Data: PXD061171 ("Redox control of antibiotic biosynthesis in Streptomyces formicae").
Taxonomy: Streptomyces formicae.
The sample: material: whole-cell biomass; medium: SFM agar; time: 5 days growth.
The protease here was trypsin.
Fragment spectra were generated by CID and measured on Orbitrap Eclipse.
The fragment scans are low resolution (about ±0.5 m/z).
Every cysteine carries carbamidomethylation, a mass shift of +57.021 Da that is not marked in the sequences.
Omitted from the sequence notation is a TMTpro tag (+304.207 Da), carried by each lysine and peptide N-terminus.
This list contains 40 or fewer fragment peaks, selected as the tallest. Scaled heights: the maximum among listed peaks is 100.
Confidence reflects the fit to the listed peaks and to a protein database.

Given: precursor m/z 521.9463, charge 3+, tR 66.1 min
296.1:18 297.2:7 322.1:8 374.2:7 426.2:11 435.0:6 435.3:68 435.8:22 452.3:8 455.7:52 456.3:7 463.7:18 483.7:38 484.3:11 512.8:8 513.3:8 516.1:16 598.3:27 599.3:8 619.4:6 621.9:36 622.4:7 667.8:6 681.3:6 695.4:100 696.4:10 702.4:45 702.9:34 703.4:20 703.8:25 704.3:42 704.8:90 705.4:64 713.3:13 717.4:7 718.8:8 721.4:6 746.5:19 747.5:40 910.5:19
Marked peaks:
  322.1 y2 +FR
  598.3 y4 +LY
  713.3 y5 +D
  435.3 y6^2 +R
  452.3 b1 +F
  483.7 b5^2
  621.9 b7^2 +LY
  426.2 b4^2 or y6-H2O^2
  695.4 b3 or b8^2
  516.1 p-H2O^3
  599.3 y4 iso1
Putative peptide: FQDRDLYFR (99%)
Chemical formula: C66[13C]7H107N17[15N]2O19
Theoretical neutral mass: 1562.8166 Da
Precursor mass error: +0.3 ppm
Share of listed intensity explained: 35%
Backbone bonds with an ion: 5 of 8
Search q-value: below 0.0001
Protein match: Dimethylglycine oxidase (KY5_1140, A0A291Q3R3)
Neutral mass: 1562.817 Da